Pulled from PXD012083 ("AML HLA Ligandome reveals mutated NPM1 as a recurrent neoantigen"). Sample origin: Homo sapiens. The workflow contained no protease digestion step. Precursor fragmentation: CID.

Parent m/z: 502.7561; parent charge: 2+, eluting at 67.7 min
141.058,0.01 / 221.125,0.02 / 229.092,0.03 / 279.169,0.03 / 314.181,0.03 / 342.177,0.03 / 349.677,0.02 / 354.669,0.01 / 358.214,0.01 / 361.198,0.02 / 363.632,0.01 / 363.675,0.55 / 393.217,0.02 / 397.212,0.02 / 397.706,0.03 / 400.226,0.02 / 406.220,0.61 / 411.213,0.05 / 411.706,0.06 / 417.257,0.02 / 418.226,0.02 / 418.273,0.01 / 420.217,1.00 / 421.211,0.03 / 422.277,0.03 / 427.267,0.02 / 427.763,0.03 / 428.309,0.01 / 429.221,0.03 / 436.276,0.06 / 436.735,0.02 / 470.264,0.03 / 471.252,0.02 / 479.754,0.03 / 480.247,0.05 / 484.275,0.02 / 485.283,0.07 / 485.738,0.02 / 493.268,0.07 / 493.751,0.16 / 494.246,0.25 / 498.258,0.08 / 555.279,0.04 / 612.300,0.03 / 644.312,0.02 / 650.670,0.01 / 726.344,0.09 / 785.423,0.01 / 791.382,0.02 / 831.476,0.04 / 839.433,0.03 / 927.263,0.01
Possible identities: {"GRFHGGNLF": "99%"}
Molecular formula: C46H65N15O11
Calculated mass: 1003.4988 Da
Mass error: -1.1 ppm
Explained intensity: 65%
Backbone bonds with an ion: 7 of 8
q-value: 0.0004
Source protein: FAD-linked sulfhydryl oxidase ALR (GFER, P55789)
Neutral mass: 1003.498 Da
Order not shown by the fragments: G1-R2
Identified fragments:
279.17,y(2) +LF
393.22,y(3) +N
644.31,y(6) +HGG
791.38,y(7) +F
361.20,b(3) +GRF
498.26,b(4) +H
555.28,b(5) +G
612.30,b(6) +G
726.34,b(7) +N
363.68,b(7)++
839.43,b(8) +L
420.22,b(8)++
480.25,b(4)-H2O
354.67,b(7)-H2O++
411.21,b(8)-H2O++
411.71,b(8)-NH3++
470.26,a(4)
493.75,precursor-H2O++
494.25,precursor-NH3++
229.09,internal GGN
342.18,internal GGNL